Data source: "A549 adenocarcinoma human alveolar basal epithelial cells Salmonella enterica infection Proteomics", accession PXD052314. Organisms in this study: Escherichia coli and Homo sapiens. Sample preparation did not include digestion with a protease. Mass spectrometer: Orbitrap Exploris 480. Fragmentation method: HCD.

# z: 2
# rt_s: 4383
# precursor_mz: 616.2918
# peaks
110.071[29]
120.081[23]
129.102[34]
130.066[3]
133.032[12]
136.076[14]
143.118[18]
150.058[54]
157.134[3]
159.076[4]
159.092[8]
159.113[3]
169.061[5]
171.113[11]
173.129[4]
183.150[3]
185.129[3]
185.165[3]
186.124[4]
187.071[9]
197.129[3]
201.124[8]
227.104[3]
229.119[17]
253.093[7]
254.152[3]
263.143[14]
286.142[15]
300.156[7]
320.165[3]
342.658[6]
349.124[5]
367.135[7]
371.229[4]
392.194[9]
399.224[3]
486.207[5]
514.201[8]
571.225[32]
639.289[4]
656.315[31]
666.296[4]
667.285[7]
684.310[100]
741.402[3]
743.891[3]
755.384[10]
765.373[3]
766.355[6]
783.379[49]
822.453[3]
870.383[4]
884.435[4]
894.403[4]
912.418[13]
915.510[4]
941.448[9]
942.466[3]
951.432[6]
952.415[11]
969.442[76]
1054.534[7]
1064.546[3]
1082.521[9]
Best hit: HDNFGIVEGLM
Certainty: near certain
Could also be: none
Modifications: none | Elemental formula: C54H82N14O17S | Precursor error: -1.0 ppm | Explained intensity: 83% | Organism: Homo sapiens
Peaks accounted for:
684.310,b6
969.442,b9
150.058,y1
783.379,b7
571.225,b5
656.315,a6
110.071,imm(H)
120.081,imm(F)
143.118,int(GI-CO)
229.119,int(VE)
286.142,int(VEG)
263.143,y2
912.418,b8
171.113,int(GI)
952.415,b9-NH3
755.384,a7
392.194,b7²⁺
187.071,int(EG)
1082.521,b10
941.448,a9
514.201,b4
201.124,int(VE-CO)
367.135,b3
253.093,b2
667.285,b6-NH3
1054.534,a10
300.156,int(EGL)
951.432,b9-H2O
342.658,b6²⁺
766.355,b7-NH3
349.124,b3-H2O
169.061,int(EG-H2O)
486.207,a4
666.296,b6-H2O
894.403,b8-H2O
159.076,int(EG-CO)
320.165,y3
765.373,b7-H2O
399.224,int(GIVE)